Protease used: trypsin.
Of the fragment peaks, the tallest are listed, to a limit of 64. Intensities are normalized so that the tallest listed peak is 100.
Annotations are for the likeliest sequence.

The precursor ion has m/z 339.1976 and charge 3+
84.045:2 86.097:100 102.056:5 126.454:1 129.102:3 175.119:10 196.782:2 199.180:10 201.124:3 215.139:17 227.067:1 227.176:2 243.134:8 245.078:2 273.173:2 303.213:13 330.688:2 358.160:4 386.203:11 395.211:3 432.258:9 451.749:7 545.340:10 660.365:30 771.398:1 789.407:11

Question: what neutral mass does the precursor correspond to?
1014.571 Da = 3 × (m/z − 1.00728).

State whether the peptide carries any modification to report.
No, there is none to report.

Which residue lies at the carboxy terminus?
Arginine (R)

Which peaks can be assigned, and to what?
{"86.10": "imm L/I", "660.37": "y5", "215.14": "LE-CO internal", "303.21": "y2", "386.20": "y6-H2O^2", "789.41": "y6", "175.12": "y1", "199.18": "a2", "545.34": "y4", "432.26": "y3", "243.13": "LE internal", "451.75": "y7^2", "102.06": "imm E", "358.16": "LED internal", "395.21": "y6^2", "330.69": "y5^2", "245.08": "ED internal", "84.05": "imm E-H2O", "273.17": "y4^2", "227.18": "b2", "771.40": "y6-H2O", "227.07": "ED-H2O internal"}

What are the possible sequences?
LLEDLEKR
Confidence in the match: very strong, 99%
Not ruled out: none found

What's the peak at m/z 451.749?
m/z 451.749 = y7^2; the last 7 residues (LEDLEKR), charge 2+.

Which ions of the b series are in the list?
b2.

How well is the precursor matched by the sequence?
Taking 339.1976 as the calculated m/z, the error equals 0.0 ppm.

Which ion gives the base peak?
The peak at m/z 86.097 belongs to imm L/I, i.e. the immonium ion of leucine or isoleucine.